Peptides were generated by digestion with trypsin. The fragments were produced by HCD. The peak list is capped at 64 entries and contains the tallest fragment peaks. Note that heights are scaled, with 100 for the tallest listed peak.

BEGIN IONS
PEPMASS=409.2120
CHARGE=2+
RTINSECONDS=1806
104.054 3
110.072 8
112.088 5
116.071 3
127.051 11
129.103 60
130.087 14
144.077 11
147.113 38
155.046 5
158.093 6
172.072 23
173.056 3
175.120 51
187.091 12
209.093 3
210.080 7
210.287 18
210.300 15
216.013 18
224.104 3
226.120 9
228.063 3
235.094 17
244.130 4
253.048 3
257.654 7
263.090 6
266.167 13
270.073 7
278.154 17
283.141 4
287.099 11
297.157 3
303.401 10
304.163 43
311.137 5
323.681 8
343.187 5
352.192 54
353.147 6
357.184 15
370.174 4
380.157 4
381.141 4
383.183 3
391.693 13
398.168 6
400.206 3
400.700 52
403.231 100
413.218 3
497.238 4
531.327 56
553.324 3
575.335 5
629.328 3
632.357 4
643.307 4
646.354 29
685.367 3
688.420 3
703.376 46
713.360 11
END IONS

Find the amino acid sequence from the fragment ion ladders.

For precursor m/z 409.2120 and charge 2+: neutral mass 816.409 Da.

y series, C-terminal residue first, counted from water plus a proton (19.018):
y1 175.120: +156.102 = R
y2 304.163: +129.043 = E
y3 403.231: +99.068 = V
y4 531.327: +128.096 = K
y5 646.354: +115.027 = D
y6 703.376: +57.022 = G
From the last y ion up to MH+: 114.04 = N

Starting from a proton (1.007), the b series reads from the N-terminus:
b2 172.072: +171.065 = a gap that could be G + N
b3 287.099: +115.027 = D
b? 643.307: +356.208 = a gap that this step does not resolve
From the last b ion to the whole peptide (MH+, less water): 156.10 = R

The spectrum is assigned to NGDKVER, calculated mass 816.409 Da.

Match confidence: near certain, 99%
Explained peaks:
| m/z | ion |
|---|---|
| 403.23 | y3 |
| 531.33 | y4 |
| 352.19 | y6^2 |
| 400.70 | prec-NH3^2 |
| 175.12 | y1 |
| 703.38 | y6 |
| 304.16 | y2 |
| 646.35 | y5 |
| 172.07 | b2 |
| 266.17 | y4^2 |
| 287.10 | b3 |
| 144.08 | a2 |
| 323.68 | y5^2 |
| 270.07 | b3-NH3 |
| 257.65 | y4-NH3^2 |
| 398.17 | b4-NH3 |
| 158.09 | y1-NH3 |
| 112.09 | imm. R-NH3 |
| 155.05 | b2-NH3 |
| 343.19 | y6-H2O^2 |
| 244.13 | internal DK |
| 643.31 | b6 |
| 497.24 | b5-NH3 |
| 685.37 | y6-H2O |
| 173.06 | internal GD |
| 629.33 | y5-NH3 |
| 400.21 | prec-H2O^2 |